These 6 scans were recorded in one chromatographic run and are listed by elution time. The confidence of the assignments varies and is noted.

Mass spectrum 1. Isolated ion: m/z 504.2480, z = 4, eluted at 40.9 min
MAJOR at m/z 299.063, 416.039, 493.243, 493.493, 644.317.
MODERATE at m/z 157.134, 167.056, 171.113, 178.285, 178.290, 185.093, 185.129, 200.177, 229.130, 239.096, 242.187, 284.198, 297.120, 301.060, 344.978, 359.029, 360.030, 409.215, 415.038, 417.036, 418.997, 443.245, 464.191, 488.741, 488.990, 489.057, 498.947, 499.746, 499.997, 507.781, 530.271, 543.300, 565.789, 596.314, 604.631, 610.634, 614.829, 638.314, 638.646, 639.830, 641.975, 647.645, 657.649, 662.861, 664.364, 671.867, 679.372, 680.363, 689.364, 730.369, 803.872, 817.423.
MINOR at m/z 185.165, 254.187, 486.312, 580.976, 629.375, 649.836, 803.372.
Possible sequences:
* T[-18.0106]TGEHEVSFQVHSEVFAK, less likely, 15%
* TT[-18.0106]GEHEVSFQVHSEVFAK, less likely, 15%
* none of these, more likely than not, 70%
Localization is not certain.
Annotation (first sequence): 680.363 (y6) | 817.423 (y7) | 409.215 (y7++) | 596.314 (y10++) | 639.830 (y11++) | 689.364 (y12++) | 610.634 (y16+++) | 644.317 (y17+++) | 185.093 (b2) | 499.746 (prec-H2O++++) | 499.997 (prec-NH3++++)

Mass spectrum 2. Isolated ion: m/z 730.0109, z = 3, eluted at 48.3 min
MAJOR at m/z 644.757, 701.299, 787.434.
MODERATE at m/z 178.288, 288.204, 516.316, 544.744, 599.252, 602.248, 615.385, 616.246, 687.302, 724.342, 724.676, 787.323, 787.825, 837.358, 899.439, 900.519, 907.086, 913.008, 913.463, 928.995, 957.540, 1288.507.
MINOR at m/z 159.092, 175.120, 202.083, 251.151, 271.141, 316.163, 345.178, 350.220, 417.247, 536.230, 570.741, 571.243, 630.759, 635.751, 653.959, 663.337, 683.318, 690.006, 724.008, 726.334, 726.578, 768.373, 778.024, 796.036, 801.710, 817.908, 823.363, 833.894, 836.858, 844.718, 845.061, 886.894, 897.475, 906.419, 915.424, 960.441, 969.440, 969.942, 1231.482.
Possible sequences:
* LHVHDEN[-17.0265]NEC[+57.0215]GIGDVVEIR, less likely, 35%
* LHVHDENN[-17.0265]EC[+57.0215]GIGDVVEIR, less likely, 35%
* none of these, less likely, 30%
Localization is not certain.
Annotation (first sequence): 175.120 (y1) | 288.204 (y2) | 417.247 (y3) | 516.316 (y4) | 615.385 (y5) | 787.434 (y7) | 900.519 (y8) | 957.540 (y9) | 969.440 (y17++) | 251.151 (b2) | 350.220 (b3) | 536.230 (b9++) | 1231.482 (b10) | 616.246 (b10++) | 1288.507 (b11) | 644.757 (b11++) | 701.299 (b12++) | 787.323 (b14++) | 836.858 (b15++) | 960.441 (y17-H2O++) | 635.751 (b11-H2O++) | 724.008 (prec-H2O+++) | 724.342 (prec-H2O+++ isotope) | 724.676 (prec-H2O+++ 2nd isotope) | 787.825 (b14++ isotope) | 837.358 (b15++ isotope) | 969.942 (y17++ isotope)

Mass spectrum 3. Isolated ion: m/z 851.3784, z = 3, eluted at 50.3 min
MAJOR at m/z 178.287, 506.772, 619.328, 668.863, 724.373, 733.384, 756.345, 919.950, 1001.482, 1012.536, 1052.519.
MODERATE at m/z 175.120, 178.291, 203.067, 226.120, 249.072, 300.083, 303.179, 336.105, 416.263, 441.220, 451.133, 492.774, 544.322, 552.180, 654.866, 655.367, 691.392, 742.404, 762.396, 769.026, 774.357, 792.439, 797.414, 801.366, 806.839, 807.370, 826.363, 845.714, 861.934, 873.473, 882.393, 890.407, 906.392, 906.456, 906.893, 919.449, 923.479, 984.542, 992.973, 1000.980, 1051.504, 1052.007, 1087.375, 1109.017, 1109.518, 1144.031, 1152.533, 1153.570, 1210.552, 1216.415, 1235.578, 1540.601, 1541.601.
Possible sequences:
* RFHTLSGGK[+27.9949]PQVEGAEDYTDSDD, highly likely, 90%
Annotation: 249.072 (y2) | 336.105 (y3) | 451.133 (y4) | 552.180 (y5) | 1087.375 (y10) | 1216.415 (y11) | 1540.601 (y14) | 655.367 (b5) | 742.404 (b6) | 1012.536 (b9) | 506.772 (b9++) | 619.328 (b11++) | 668.863 (b12++) | 733.384 (b13++) | 797.414 (b15++) | 861.934 (b16++) | 919.449 (b17++) | 1000.980 (b18++) | 1051.504 (b19++) | 1109.017 (b20++) | 1152.533 (b21++) | 724.373 (b13-H2O++) | 1144.031 (b21-NH3++) | 984.542 (a9) | 203.067 (int(DS)) | 226.120 (int(PQ)) | 919.950 (b17++ isotope) | 1001.482 (b18++ isotope) | 1052.007 (b19++ isotope) | 1109.518 (b20++ isotope) | 1541.601 (y14 isotope)

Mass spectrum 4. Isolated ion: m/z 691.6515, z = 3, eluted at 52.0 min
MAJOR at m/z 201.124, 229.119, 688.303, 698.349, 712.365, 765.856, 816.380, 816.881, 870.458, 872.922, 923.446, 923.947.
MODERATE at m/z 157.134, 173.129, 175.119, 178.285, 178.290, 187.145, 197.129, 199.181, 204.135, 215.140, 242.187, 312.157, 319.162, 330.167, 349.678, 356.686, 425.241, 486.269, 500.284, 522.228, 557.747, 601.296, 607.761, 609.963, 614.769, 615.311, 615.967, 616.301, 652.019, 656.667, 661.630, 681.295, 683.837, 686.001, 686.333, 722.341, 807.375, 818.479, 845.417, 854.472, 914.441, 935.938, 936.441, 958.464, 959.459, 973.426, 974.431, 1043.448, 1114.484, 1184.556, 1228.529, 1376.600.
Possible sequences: no confident match

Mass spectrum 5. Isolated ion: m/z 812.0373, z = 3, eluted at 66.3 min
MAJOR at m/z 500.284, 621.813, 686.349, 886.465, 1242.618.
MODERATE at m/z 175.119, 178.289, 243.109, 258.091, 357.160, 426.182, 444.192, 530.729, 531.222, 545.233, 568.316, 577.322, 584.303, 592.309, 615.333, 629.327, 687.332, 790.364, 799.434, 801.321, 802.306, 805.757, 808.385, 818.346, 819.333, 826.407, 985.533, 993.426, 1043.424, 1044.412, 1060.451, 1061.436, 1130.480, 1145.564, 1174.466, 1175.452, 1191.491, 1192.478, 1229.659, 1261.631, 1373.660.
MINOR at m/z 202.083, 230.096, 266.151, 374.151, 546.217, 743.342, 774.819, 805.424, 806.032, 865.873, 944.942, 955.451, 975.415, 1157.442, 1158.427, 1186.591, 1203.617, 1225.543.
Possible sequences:
* SNQN[+0.9840]TC[+57.0215]INQMPC[+57.0215]VSLGEPVER, about even, 45%
* SN[+0.9840]QNTC[+57.0215]INQMPC[+57.0215]VSLGEPVER, less likely, 35%
* SNQ[+0.9840]NTC[+57.0215]INQMPC[+57.0215]VSLGEPVER, less likely, 15%
Localization is not certain.
Annotation (first sequence): 175.119 (y1) | 500.284 (y4) | 629.327 (y5) | 686.349 (y6) | 799.434 (y7) | 886.465 (y8) | 985.533 (y9) | 1145.564 (y10) | 1242.618 (y11) | 621.813 (y11++) | 1373.660 (y12) | 687.332 (y12++) | 808.385 (y14++) | 944.942 (y16++) | 202.083 (b2) | 546.217 (b5) | 819.333 (b7) | 1061.436 (b9) | 1192.478 (b10) | 801.321 (b7-H2O) | 802.306 (b7-NH3) | 1043.424 (b9-H2O) | 1044.412 (b9-NH3) | 1174.466 (b10-H2O) | 1175.452 (b10-NH3) | 806.032 (prec-H2O+++) | 230.096 (int(PC[+57.0215]-CO)) | 243.109 (int(NQ)) | 258.091 (int(PC[+57.0215])) | 357.160 (int(QMP)) | 374.151 (int(NQM)) | 444.192 (int(PC[+57.0215]VS))

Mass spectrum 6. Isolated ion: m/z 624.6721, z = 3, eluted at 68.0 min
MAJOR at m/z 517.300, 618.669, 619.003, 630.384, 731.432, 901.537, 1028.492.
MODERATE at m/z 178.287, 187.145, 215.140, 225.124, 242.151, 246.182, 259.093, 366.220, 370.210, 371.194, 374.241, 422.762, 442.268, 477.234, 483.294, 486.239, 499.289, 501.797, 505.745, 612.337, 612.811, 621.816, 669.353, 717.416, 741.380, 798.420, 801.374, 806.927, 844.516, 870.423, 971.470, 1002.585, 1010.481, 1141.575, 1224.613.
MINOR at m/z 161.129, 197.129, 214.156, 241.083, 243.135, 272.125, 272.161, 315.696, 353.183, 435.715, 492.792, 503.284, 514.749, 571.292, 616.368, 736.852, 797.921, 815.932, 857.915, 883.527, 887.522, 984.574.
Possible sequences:
* LQQIEEETGLTIE[+14.0157]QVK, highly likely, 90%
Annotation: 246.182 (y2) | 374.241 (y3) | 517.300 (y4) | 630.384 (y5) | 315.696 (y5++) | 731.432 (y6) | 366.220 (y6++) | 844.516 (y7) | 422.762 (y7++) | 901.537 (y8) | 1002.585 (y9) | 501.797 (y9++) | 815.932 (y14++) | 242.151 (b2) | 370.210 (b3) | 483.294 (b4) | 612.337 (b5) | 741.380 (b6) | 870.423 (b7) | 971.470 (b8) | 1028.492 (b9) | 1141.575 (b10) | 499.289 (y4-H2O) | 883.527 (y8-H2O) | 442.268 (y8-H2O++) | 984.574 (y9-H2O) | 492.792 (y9-H2O++) | 806.927 (y14-H2O++) | 225.124 (b2-NH3) | 353.183 (b3-NH3) | 1010.481 (b9-H2O) | 1224.613 (b11-H2O) | 214.156 (a2) | 618.669 (prec-H2O+++) | 187.145 (int(LT-CO)) | 197.129 (int(LT-H2O)) | 215.140 (int(LT)) | 241.083 (int(EE-H2O)) | 243.135 (int(IE)) | 259.093 (int(EE)) | 272.125 (int(E[+14.0157]Q)) | 272.161 (int(TGL)) | 371.194 (int(QIE)) | 619.003 (prec-H2O+++ isotope)

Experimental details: The sample originates from Escherichia coli. Experimental condition: fraction: peptide SEC fraction 9. The protease used was trypsin. The instrument was Orbitrap Fusion Lumos, and the fragmentation method was HCD.